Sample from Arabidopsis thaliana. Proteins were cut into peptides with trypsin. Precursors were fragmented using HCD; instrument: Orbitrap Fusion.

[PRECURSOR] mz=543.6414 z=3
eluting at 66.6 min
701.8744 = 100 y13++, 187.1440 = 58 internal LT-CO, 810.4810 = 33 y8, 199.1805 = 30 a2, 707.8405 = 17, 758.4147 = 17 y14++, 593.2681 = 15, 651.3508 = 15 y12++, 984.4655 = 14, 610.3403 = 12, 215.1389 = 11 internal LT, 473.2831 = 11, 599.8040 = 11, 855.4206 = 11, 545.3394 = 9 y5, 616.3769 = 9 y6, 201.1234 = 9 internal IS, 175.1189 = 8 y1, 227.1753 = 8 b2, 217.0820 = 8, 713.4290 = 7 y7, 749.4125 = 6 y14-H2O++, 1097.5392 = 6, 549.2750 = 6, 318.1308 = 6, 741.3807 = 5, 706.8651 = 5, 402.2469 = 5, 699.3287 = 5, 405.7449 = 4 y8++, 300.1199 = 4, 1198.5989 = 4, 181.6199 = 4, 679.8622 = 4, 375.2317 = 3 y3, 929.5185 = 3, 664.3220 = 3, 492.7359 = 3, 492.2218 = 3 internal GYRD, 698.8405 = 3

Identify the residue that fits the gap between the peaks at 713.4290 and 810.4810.
They sit 97.0520 apart, and that matches proline (P) (residue mass 97.0528).

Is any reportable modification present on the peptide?
No, there is none to report.

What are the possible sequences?
#1 LLTGYRDPPAGISIR (high, 99%)

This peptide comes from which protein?
Cytochrome c1 1, heme protein, mitochondrial (CYC1-1, Q9LK29), residues 196 to 210 (shared; other genes: 2).

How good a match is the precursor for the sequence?
The m/z calculates to 543.6421, so the error is -1.4 ppm.

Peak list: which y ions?
y1, y3, y5, y6, y7, y8, y12, y13 and y14.